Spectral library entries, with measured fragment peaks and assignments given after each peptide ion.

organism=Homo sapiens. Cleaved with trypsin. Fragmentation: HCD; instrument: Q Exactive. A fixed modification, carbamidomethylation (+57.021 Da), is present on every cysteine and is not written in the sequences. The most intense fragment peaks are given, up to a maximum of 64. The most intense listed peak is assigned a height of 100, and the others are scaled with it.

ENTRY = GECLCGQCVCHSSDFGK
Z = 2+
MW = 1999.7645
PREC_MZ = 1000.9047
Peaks
m=175.121 h=21
m=204.137 h=36 "y2"
m=256.097 h=16
m=347.106 h=100 "b3"
m=351.206 h=51 "y3"
m=369.181 h=19
m=460.192 h=22 "b4"
m=466.232 h=20 "y4"
m=545.280 h=32
m=553.267 h=24 "y5"
m=640.308 h=46 "y6"
m=661.269 h=18
m=672.354 h=23
m=746.352 h=21
m=750.351 h=29
m=755.401 h=21
m=756.378 h=15
m=757.361 h=36
m=759.345 h=19 "y7-H2O"
m=771.317 h=26 "y13^2"
m=771.803 h=14
m=774.362 h=29
m=777.363 h=43 "y7"
m=826.337 h=15
m=827.852 h=24 "y14^2"
m=850.875 h=16
m=854.367 h=15
m=870.422 h=20
m=871.376 h=23
m=887.441 h=20
m=888.403 h=18
m=899.358 h=16 "y15-NH3^2"
m=907.904 h=30
m=908.342 h=30
m=936.483 h=27
m=937.399 h=72 "y8"
m=938.387 h=23
m=939.425 h=15
m=951.480 h=43
m=968.473 h=31
m=973.444 h=18
m=982.499 h=25
m=983.440 h=64
m=991.918 h=45
m=1036.450 h=29 "y9"
m=1074.469 h=15
m=1145.527 h=14
m=1178.446 h=15
m=1179.466 h=15 "y10-NH3"
m=1196.504 h=64 "y10"
m=1197.438 h=30
m=1343.662 h=17
m=1361.497 h=17 "b11"
m=1381.587 h=93 "y12"
m=1382.558 h=47
m=1484.650 h=19
m=1485.623 h=15
m=1516.678 h=20
m=1524.592 h=15 "y13-NH3"
m=1541.575 h=79
m=1650.557 h=31
m=1654.693 h=16 "y14"
m=1655.680 h=19
m=1797.603 h=14
How sure: 99%